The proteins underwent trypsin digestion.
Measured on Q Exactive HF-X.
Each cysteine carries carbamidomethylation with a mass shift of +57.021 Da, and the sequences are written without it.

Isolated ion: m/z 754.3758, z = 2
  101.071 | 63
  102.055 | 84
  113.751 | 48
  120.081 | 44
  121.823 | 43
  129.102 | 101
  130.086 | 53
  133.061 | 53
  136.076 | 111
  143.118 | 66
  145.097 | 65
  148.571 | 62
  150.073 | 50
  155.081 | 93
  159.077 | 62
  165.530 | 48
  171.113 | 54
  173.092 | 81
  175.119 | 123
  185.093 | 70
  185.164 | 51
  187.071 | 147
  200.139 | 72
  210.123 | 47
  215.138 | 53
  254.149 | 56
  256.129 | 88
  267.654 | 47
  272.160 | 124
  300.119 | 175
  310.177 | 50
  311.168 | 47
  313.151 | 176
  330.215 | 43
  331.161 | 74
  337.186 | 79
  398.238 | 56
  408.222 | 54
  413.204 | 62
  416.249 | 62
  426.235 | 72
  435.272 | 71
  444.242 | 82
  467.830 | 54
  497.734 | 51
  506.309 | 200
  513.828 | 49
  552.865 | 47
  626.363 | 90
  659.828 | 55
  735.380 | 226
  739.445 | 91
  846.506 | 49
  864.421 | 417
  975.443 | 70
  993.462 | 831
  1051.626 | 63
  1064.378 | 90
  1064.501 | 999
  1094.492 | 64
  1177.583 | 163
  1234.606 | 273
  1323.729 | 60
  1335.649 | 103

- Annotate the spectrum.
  [(102.055, "immonium E"), (120.081, "immonium F"), (143.118, "int. GL-CO"), (145.097, "a2"), (155.081, "b2-H2O"), (159.077, "int. TG"), (171.113, "int. GL"), (173.092, "b2"), (175.119, "y1"), (187.071, "int. DA"), (254.149, "int. TGL-H2O"), (256.129, "b3-H2O"), (272.160, "int. TGL"), (313.151, "b4-H2O"), (331.161, "b4"), (416.249, "a5"), (426.235, "b5-H2O"), (435.272, "y3"), (444.242, "b5"), (506.309, "y4"), (735.380, "y6"), (864.421, "y7"), (993.462, "y8"), (1064.501, "y9"), (1177.583, "y10"), (1234.606, "y11"), (1335.649, "y12")]

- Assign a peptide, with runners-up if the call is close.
  ATTGLAEENDAFLR, 0.99

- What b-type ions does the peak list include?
  b2, b4 and b5.

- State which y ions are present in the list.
  y1, y3, y4, y6, y7, y8, y9, y10, y11 and y12.

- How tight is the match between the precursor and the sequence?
  Error in ppm: +3.7 (calculated m/z 754.3730).

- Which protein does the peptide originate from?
  Histidinol-phosphate aminotransferase (hisC, P9WML7, Mycobacterium tuberculosis), residues 347 to 360.